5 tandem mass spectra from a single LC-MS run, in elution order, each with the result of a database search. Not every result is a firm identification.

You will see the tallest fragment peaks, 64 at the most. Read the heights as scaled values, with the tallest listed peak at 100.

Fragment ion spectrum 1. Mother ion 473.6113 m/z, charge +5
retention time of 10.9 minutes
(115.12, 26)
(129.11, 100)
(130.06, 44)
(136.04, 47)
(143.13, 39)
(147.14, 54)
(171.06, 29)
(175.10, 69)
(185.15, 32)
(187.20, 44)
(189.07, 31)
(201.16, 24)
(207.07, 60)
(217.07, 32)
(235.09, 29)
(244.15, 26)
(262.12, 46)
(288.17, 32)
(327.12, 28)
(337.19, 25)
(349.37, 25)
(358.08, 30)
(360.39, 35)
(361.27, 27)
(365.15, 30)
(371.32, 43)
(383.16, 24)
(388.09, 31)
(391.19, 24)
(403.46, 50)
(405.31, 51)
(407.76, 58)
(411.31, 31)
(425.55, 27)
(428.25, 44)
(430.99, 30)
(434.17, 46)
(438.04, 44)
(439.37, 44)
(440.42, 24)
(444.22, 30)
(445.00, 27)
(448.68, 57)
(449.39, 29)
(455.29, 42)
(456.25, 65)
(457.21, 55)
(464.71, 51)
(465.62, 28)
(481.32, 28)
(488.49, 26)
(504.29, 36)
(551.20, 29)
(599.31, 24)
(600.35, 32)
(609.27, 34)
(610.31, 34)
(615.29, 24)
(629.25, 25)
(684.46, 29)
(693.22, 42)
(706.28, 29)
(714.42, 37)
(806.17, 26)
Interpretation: GKDSYETSQ[Deamidated]LDDQSAETHSHK
Reliability: 35%
Competing matches: GKDSYETSQLDDQ[Deamidated]SAETHSHK, 25%; GKDSYETSQLDDQSAETHSHK via the M+1 peak, 15%; none of these, 25%
Fragment annotation (best match):
(115.12, 26) (unassigned)
(129.11, 100) (y1-18)
(130.06, 44) (unassigned)
(136.04, 47) (Y immonium)
(143.13, 39) (unassigned)
(147.14, 54) (y1)
(171.06, 29) (unassigned)
(175.10, 69) (unassigned)
(185.15, 32) (unassigned)
(187.20, 44) (unassigned)
(189.07, 31) (unassigned)
(201.16, 24) (unassigned)
(207.07, 60) (unassigned)
(217.07, 32) (unassigned)
(235.09, 29) (unassigned)
(244.15, 26) (unassigned)
(262.12, 46) (unassigned)
(288.17, 32) (unassigned)
(327.12, 28) (unassigned)
(337.19, 25) (unassigned)
(349.37, 25) (unassigned)
(358.08, 30) (unassigned)
(360.39, 35) (unassigned)
(361.27, 27) (unassigned)
(365.15, 30) (unassigned)
(371.32, 43) (y3)
(383.16, 24) (unassigned)
(388.09, 31) (b4)
(391.19, 24) (b7^2)
(403.46, 50) (unassigned)
(405.31, 51) (unassigned)
(407.76, 58) (unassigned)
(411.31, 31) (unassigned)
(425.55, 27) (unassigned)
(428.25, 44) (unassigned)
(430.99, 30) (unassigned)
(434.17, 46) (unassigned)
(438.04, 44) (unassigned)
(439.37, 44) (unassigned)
(440.42, 24) (unassigned)
(444.22, 30) (unassigned)
(445.00, 27) (unassigned)
(448.68, 57) (unassigned)
(449.39, 29) (unassigned)
(455.29, 42) (unassigned)
(456.25, 65) (unassigned)
(457.21, 55) (unassigned)
(464.71, 51) (unassigned)
(465.62, 28) (unassigned)
(481.32, 28) (unassigned)
(488.49, 26) (unassigned)
(504.29, 36) (unassigned)
(551.20, 29) (b5)
(599.31, 24) (unassigned)
(600.35, 32) (unassigned)
(609.27, 34) (y5)
(610.31, 34) (unassigned)
(615.29, 24) (unassigned)
(629.25, 25) (unassigned)
(684.46, 29) (y12^2)
(693.22, 42) (unassigned)
(706.28, 29) (unassigned)
(714.42, 37) (unassigned)
(806.17, 26) (unassigned)

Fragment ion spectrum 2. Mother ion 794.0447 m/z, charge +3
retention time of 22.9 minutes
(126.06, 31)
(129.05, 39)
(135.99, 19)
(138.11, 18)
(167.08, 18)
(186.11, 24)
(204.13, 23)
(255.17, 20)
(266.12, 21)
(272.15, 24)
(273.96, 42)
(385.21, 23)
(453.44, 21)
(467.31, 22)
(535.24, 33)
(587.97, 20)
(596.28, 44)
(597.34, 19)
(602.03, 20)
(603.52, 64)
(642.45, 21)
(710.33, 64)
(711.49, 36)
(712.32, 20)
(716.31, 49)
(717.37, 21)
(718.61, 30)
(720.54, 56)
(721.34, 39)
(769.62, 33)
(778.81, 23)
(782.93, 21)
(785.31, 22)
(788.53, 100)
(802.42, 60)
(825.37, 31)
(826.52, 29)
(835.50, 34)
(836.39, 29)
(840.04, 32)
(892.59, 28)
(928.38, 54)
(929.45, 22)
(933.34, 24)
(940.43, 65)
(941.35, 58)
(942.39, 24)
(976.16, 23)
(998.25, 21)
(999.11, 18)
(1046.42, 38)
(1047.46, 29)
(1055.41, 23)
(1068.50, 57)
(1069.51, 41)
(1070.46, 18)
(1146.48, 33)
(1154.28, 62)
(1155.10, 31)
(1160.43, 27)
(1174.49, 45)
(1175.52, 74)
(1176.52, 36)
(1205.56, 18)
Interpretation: not identified

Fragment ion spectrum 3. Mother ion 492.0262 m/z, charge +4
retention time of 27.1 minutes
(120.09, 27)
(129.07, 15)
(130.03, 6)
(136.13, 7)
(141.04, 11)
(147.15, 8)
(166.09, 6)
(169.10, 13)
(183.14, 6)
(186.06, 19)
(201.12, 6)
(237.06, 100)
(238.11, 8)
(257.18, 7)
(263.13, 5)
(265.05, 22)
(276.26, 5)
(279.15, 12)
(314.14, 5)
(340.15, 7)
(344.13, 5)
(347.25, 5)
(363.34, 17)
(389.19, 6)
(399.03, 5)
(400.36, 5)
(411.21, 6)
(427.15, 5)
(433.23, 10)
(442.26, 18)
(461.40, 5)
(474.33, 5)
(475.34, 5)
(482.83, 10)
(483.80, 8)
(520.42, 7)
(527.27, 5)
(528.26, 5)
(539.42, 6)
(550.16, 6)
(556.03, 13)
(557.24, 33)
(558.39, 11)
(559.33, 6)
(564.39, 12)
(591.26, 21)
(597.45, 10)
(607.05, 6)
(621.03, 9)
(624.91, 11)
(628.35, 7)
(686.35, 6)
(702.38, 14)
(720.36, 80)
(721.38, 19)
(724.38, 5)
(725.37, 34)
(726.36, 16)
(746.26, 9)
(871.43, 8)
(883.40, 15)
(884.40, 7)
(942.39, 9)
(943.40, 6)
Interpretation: ANAGKPKDPTFIPAPIQ[Deamidated]AK
Reliability: 95%
Competing matches: none close
Fragment annotation:
(120.09, 27) (F immonium)
(129.07, 15) (y1-18 or b3^2)
(130.03, 6) (unassigned)
(136.13, 7) (unassigned)
(141.04, 11) (unassigned)
(147.15, 8) (y1)
(166.09, 6) (unassigned)
(169.10, 13) (b2-17)
(183.14, 6) (unassigned)
(186.06, 19) (b2)
(201.12, 6) (y2-17)
(237.06, 100) (unassigned)
(238.11, 8) (unassigned)
(257.18, 7) (b3)
(263.13, 5) (unassigned)
(265.05, 22) (unassigned)
(276.26, 5) (unassigned)
(279.15, 12) (y5^2)
(314.14, 5) (b4)
(340.15, 7) (unassigned)
(344.13, 5) (unassigned)
(347.25, 5) (y3)
(363.34, 17) (y7^2)
(389.19, 6) (unassigned)
(399.03, 5) (unassigned)
(400.36, 5) (unassigned)
(411.21, 6) (unassigned)
(427.15, 5) (unassigned)
(433.23, 10) (unassigned)
(442.26, 18) (b5 or y4-18)
(461.40, 5) (unassigned)
(474.33, 5) (unassigned)
(475.34, 5) (unassigned)
(482.83, 10) (unassigned)
(483.80, 8) (unassigned)
(520.42, 7) (unassigned)
(527.27, 5) (unassigned)
(528.26, 5) (unassigned)
(539.42, 6) (unassigned)
(550.16, 6) (unassigned)
(556.03, 13) (unassigned)
(557.24, 33) (y5)
(558.39, 11) (y5 13C)
(559.33, 6) (unassigned)
(564.39, 12) (b11^2)
(591.26, 21) (unassigned)
(597.45, 10) (unassigned)
(607.05, 6) (unassigned)
(621.03, 9) (b12^2)
(624.91, 11) (unassigned)
(628.35, 7) (y6)
(686.35, 6) (unassigned)
(702.38, 14) (unassigned)
(720.36, 80) (unassigned)
(721.38, 19) (unassigned)
(724.38, 5) (unassigned)
(725.37, 34) (y7)
(726.36, 16) (y7 13C)
(746.26, 9) (unassigned)
(871.43, 8) (unassigned)
(883.40, 15) (unassigned)
(884.40, 7) (unassigned)
(942.39, 9) (unassigned)
(943.40, 6) (unassigned)

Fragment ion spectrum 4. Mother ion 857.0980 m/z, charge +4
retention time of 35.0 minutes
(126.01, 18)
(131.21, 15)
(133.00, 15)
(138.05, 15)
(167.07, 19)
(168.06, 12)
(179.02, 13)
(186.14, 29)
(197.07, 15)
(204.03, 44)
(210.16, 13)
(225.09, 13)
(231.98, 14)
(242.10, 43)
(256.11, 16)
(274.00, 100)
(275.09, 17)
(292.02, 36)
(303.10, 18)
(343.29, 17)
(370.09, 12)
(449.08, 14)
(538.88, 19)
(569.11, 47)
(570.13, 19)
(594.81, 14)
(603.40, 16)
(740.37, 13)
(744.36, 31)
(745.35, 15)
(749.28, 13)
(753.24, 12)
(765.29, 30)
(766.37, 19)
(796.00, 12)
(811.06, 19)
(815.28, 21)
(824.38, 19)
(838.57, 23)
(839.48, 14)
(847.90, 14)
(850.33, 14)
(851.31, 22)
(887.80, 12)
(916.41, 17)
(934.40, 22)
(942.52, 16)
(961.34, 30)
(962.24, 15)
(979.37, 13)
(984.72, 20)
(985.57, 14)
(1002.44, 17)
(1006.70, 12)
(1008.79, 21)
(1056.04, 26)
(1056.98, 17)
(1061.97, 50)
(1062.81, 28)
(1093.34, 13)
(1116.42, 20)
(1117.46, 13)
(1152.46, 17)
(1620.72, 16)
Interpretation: IQC[Carbamidomethyl]AAGYEQSEHN[Deamidated]VC[Carbamidomethyl]QDIDEC[Carbamidomethyl]TAGTHNC[Carbamidomethyl]R via the M+1 peak
Reliability: 85%
Competing matches: none of these, 15%
Fragment annotation:
(126.01, 18) (unassigned)
(131.21, 15) (unassigned)
(133.00, 15) (unassigned)
(138.05, 15) (unassigned)
(167.07, 19) (unassigned)
(168.06, 12) (unassigned)
(179.02, 13) (unassigned)
(186.14, 29) (unassigned)
(197.07, 15) (unassigned)
(204.03, 44) (unassigned)
(210.16, 13) (unassigned)
(225.09, 13) (b2-17 or y3^2)
(231.98, 14) (unassigned)
(242.10, 43) (b2)
(256.11, 16) (unassigned)
(274.00, 100) (unassigned)
(275.09, 17) (unassigned)
(292.02, 36) (unassigned)
(303.10, 18) (unassigned)
(343.29, 17) (unassigned)
(370.09, 12) (unassigned)
(449.08, 14) (y3)
(538.88, 19) (y9^2)
(569.11, 47) (y4-17)
(570.13, 19) (y4-17 13C)
(594.81, 14) (unassigned)
(603.40, 16) (y10^2)
(740.37, 13) (unassigned)
(744.36, 31) (y6)
(745.35, 15) (unassigned)
(749.28, 13) (unassigned)
(753.24, 12) (unassigned)
(765.29, 30) (unassigned)
(766.37, 19) (unassigned)
(796.00, 12) (unassigned)
(811.06, 19) (unassigned)
(815.28, 21) (y7)
(824.38, 19) (unassigned)
(838.57, 23) (unassigned)
(839.48, 14) (unassigned)
(847.90, 14) (unassigned)
(850.33, 14) (unassigned)
(851.31, 22) (unassigned)
(887.80, 12) (y22^3)
(916.41, 17) (y8)
(934.40, 22) (unassigned)
(942.52, 16) (unassigned)
(961.34, 30) (y24^3)
(962.24, 15) (unassigned)
(979.37, 13) (unassigned)
(984.72, 20) (unassigned)
(985.57, 14) (unassigned)
(1002.44, 17) (unassigned)
(1006.70, 12) (unassigned)
(1008.79, 21) (unassigned)
(1056.04, 26) (unassigned)
(1056.98, 17) (unassigned)
(1061.97, 50) (y27^3)
(1062.81, 28) (unassigned)
(1093.34, 13) (unassigned)
(1116.42, 20) (unassigned)
(1117.46, 13) (unassigned)
(1152.46, 17) (unassigned)
(1620.72, 16) (unassigned)

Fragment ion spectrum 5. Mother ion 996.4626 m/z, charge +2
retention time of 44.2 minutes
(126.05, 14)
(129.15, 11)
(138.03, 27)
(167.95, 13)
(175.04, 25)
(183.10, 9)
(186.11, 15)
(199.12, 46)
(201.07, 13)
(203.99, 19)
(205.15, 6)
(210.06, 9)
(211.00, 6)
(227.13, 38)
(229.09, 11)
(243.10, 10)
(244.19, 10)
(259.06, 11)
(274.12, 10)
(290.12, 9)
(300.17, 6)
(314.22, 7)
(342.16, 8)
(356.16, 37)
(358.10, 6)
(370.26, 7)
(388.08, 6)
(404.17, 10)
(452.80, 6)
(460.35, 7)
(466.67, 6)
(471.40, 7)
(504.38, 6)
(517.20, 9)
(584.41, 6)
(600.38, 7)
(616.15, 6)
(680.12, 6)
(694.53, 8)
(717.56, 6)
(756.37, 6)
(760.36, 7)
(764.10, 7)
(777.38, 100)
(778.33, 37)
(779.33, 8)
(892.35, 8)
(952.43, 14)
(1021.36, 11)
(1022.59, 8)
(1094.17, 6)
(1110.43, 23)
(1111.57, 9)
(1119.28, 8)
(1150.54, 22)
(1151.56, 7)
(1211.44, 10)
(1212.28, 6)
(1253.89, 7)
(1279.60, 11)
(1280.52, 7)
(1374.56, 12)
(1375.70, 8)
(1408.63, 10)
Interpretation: IIEVEEEQ[Deamidated]EDPYLNDR
Reliability: 95%
Competing matches: none close
Fragment annotation:
(126.05, 14) (unassigned)
(129.15, 11) (unassigned)
(138.03, 27) (unassigned)
(167.95, 13) (unassigned)
(175.04, 25) (y1)
(183.10, 9) (unassigned)
(186.11, 15) (unassigned)
(199.12, 46) (a2)
(201.07, 13) (unassigned)
(203.99, 19) (unassigned)
(205.15, 6) (unassigned)
(210.06, 9) (unassigned)
(211.00, 6) (unassigned)
(227.13, 38) (b2)
(229.09, 11) (unassigned)
(243.10, 10) (unassigned)
(244.19, 10) (unassigned)
(259.06, 11) (unassigned)
(274.12, 10) (unassigned)
(290.12, 9) (y2)
(300.17, 6) (unassigned)
(314.22, 7) (unassigned)
(342.16, 8) (unassigned)
(356.16, 37) (b3)
(358.10, 6) (unassigned)
(370.26, 7) (unassigned)
(388.08, 6) (unassigned)
(404.17, 10) (y3)
(452.80, 6) (unassigned)
(460.35, 7) (unassigned)
(466.67, 6) (unassigned)
(471.40, 7) (unassigned)
(504.38, 6) (unassigned)
(517.20, 9) (y4)
(584.41, 6) (b5)
(600.38, 7) (unassigned)
(616.15, 6) (unassigned)
(680.12, 6) (unassigned)
(694.53, 8) (unassigned)
(717.56, 6) (unassigned)
(756.37, 6) (unassigned)
(760.36, 7) (unassigned)
(764.10, 7) (unassigned)
(777.38, 100) (y6)
(778.33, 37) (y6 13C)
(779.33, 8) (unassigned)
(892.35, 8) (y7)
(952.43, 14) (unassigned)
(1021.36, 11) (y8)
(1022.59, 8) (unassigned)
(1094.17, 6) (unassigned)
(1110.43, 23) (unassigned)
(1111.57, 9) (unassigned)
(1119.28, 8) (unassigned)
(1150.54, 22) (y9)
(1151.56, 7) (y9 13C)
(1211.44, 10) (unassigned)
(1212.28, 6) (unassigned)
(1253.89, 7) (unassigned)
(1279.60, 11) (y10)
(1280.52, 7) (y10 13C)
(1374.56, 12) (unassigned)
(1375.70, 8) (unassigned)
(1408.63, 10) (y11)

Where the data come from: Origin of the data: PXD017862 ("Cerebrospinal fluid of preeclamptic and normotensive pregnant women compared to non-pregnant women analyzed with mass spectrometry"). Sample from Homo sapiens. Sample details: material: cerebrospinal fluid; clinical group: non-pregnant. The sample was digested using trypsin. The spectra come from Orbitrap Fusion Lumos, and fragmentation was by HCD. Fragment masses are of low resolution, good to about 0.5 m/z.